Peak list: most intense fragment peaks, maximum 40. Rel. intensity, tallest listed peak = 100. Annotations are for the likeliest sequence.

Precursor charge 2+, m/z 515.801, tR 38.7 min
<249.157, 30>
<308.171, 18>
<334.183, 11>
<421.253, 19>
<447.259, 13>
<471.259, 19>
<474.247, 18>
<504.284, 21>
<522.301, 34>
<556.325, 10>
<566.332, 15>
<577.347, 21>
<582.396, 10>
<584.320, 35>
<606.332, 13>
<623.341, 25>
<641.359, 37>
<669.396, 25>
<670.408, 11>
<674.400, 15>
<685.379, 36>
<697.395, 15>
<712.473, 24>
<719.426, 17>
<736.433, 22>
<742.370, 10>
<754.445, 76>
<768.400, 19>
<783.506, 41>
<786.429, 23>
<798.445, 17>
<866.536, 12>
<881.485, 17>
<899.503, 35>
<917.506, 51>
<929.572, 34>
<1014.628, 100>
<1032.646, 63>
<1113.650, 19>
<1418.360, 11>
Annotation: 641.359 y6 | 754.445 y7 +I | 917.506 y8 +Y | 447.259 b4 | 584.320 b5 +H | 697.395 b6 +L | 798.445 b7 +T | 899.503 b8 +T | 566.332 y5-H2O | 623.341 y6-H2O | 736.433 y7-H2O | 881.485 b8-H2O | 249.157 a2 | 556.325 a5 | 308.171 internal IGH | 421.253 internal IGHL
Proposed peptides: {"LYIGHLTTL": 0.99}
PTMs: none
Intensity explained: 42%
Bonds covered: 8 of 8
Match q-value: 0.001
Organism: Homo sapiens
Residues the ladder does not order: none

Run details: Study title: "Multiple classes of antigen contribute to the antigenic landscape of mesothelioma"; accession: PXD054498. The specimen is from Homo sapiens. The sample: material: pleural effusion cells; clinical group: epithelioid malignant pleural mesothelioma; extract: HLA class I peptides (W6/32 immunoprecipitation). No protease digestion was performed before the peptides were measured. MS used: Bruker Daltonics timsTOF series.